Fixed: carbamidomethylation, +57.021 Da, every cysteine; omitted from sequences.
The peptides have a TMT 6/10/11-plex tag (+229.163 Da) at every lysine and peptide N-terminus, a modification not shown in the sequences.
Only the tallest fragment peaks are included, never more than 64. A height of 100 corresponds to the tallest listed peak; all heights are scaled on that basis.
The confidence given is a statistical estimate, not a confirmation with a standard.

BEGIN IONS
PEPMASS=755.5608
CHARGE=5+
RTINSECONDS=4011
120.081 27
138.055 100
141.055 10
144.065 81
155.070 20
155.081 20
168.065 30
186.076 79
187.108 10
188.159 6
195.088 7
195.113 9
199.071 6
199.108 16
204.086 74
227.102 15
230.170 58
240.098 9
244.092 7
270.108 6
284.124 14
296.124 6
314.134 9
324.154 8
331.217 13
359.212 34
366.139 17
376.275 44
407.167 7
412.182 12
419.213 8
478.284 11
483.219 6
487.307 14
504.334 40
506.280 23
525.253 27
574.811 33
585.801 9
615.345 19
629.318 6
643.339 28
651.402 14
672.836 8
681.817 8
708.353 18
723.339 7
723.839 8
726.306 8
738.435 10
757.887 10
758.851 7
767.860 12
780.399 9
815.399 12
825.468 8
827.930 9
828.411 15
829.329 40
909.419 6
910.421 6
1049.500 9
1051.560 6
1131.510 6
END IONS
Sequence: EFHHGPDPTDTAPGEQAQDVASSPPESSFQK plus a sodium ion in place of a proton (+21.982 Da), site not determined
How sure: highly likely, 90%
Protein match: Endoplasmic reticulum resident protein 44 (ERP44, Q9BS26); Organism: Homo sapiens
Marked peaks:
* 120.081 = Imm-F
* 230.170 = whole tag
* 270.108 = int GPD
* 284.124 = int PGE
* 296.124 = int DPT-H2O
* 314.134 = int DPT
* 331.217 = a(1)
* 359.212 = b(1)
* 376.275 = y(1)
* 407.167 = int HGPD
* 412.182 = int PGEQ
* 419.213 = b(5)++
* 478.284 = a(2)
* 483.219 = int PGEQA
* 487.307 = y(2)-NH3
* 504.334 = y(2)
* 506.280 = b(2)
* 525.253 = b(7)++
* 585.801 = y(8)++
* 615.345 = a(3)
* 629.318 = y(9)++
* 643.339 = b(3)
* 651.402 = y(3)
* 672.836 = y(10)++
* 681.817 = b(10)++
* 708.353 = y(11)++
* 723.339 = b(11)-H2O++
* 723.839 = b(11)-H2O++ 13C
* 738.435 = y(4)
* 757.887 = y(12)++
* 758.851 = b(12)-H2O++
* 767.860 = b(12)++
* 780.399 = b(4)
* 815.399 = y(13)++
* 825.468 = y(5)
* 909.419 = b(15)++
* 1049.500 = b(7)

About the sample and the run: The sample was obtained from Homo sapiens. The sample: run type: fraction series; strain: HaCaT; material: keratinocyte cell line; extract: Jacalin lectin enriched desialylated O-glycopeptides; method: TMT10plex, Orbitrap Fusion, HCD/ETD; mixed conditions: wild type, GALNT1 knockout, GALNT2 knockout, GALNT3 knockout (three clones each); fraction: high pH fraction 3. Protein digestion was performed with trypsin.